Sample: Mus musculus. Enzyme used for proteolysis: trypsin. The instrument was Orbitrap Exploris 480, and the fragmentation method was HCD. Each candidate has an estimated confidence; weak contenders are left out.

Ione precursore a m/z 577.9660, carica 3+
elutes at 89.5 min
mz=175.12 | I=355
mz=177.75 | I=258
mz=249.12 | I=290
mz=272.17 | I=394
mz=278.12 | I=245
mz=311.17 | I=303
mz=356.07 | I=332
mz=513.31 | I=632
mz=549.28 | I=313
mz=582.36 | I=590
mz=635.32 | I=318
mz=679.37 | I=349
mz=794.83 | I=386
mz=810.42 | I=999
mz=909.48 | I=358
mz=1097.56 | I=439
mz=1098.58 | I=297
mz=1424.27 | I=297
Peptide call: MKEFVSTVMEQFKK [90%]
Mods: none; Monoisotopic mass: 1730.8735 Da; Precursor mass error: +1.5 ppm; Explained intensity: 39%; Backbone bonds with an ion: 4 of 13; Neutral mass: 1730.876 Da; Order not shown by the fragments: M1-V5, S6-T7, E10-K14
Assignments: y9^2+ (549.28); b5 (635.32); y5 (679.37); y6 (810.42); y7 (909.48); y9 (1097.56)